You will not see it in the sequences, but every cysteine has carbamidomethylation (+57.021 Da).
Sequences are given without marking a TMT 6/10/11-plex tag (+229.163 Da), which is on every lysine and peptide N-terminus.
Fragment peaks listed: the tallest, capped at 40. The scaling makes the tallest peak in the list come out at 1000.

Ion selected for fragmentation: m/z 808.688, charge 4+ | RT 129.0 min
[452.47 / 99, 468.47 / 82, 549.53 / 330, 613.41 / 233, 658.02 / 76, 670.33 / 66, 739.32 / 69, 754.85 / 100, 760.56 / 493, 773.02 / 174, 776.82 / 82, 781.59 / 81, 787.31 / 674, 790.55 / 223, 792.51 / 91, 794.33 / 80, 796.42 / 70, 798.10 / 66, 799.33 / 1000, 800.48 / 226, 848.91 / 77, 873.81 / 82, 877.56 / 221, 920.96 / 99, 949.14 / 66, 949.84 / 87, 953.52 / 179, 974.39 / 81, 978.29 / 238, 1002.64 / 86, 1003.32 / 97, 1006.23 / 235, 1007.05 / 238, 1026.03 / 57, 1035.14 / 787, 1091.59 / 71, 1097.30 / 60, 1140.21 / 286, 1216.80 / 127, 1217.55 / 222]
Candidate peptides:
1. GGLGVGEPGPLGGGGSGGPQM(ox)GLPPPPPALRPR	very likely, 90%
Calculated mass: 3230.7185 Da | Share of listed intensity explained: 64% | Bonds covered: 12 of 32 | Protein match: PDZ domain-containing protein GIPC1 (GIPC1, O14908) | Species: Homo sapiens
Interpreted peaks:
[452.47 / 99 y8^2+, 468.47 / 82 unassigned, 549.53 / 330 y10^2+, 613.41 / 233 b5, 658.02 / 76 unassigned, 670.33 / 66 b6, 739.32 / 69 unassigned, 754.85 / 100 unassigned, 760.56 / 493 y24^3+, 773.02 / 174 unassigned, 776.82 / 82 unassigned, 781.59 / 81 b7-H2O, 787.31 / 674 unassigned, 790.55 / 223 unassigned, 792.51 / 91 unassigned, 794.33 / 80 unassigned, 796.42 / 70 unassigned, 798.10 / 66 unassigned, 799.33 / 1000 b7, 800.48 / 226 b7 M+1, 848.91 / 77 unassigned, 873.81 / 82 y28^3+, 877.56 / 221 y17^2+, 920.96 / 99 y18^2+, 949.14 / 66 unassigned, 949.84 / 87 y19^2+, 953.52 / 179 b9, 974.39 / 81 unassigned, 978.29 / 238 y20^2+, 1002.64 / 86 b22-H2O^2+, 1003.32 / 97 unassigned, 1006.23 / 235 unassigned, 1007.05 / 238 unassigned, 1026.03 / 57 y22-H2O^2+, 1035.14 / 787 y22^2+, 1091.59 / 71 y23^2+, 1097.30 / 60 unassigned, 1140.21 / 286 y24^2+, 1216.80 / 127 unassigned, 1217.55 / 222 y26^2+]

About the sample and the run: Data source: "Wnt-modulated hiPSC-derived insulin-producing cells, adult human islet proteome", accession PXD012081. The sample was prepared from Homo sapiens. Sample details: run type: fraction series; material: hiPSC-derived pancreatic endocrine cells and adult pancreatic islets (mixed in TMT pool); extract: basic pH reversed-phase peptide fraction. The enzyme used for digestion was trypsin. Tandem mass spectra were obtained on Orbitrap Fusion by means of CID fragmentation. Fragment tolerance: 0.5 m/z.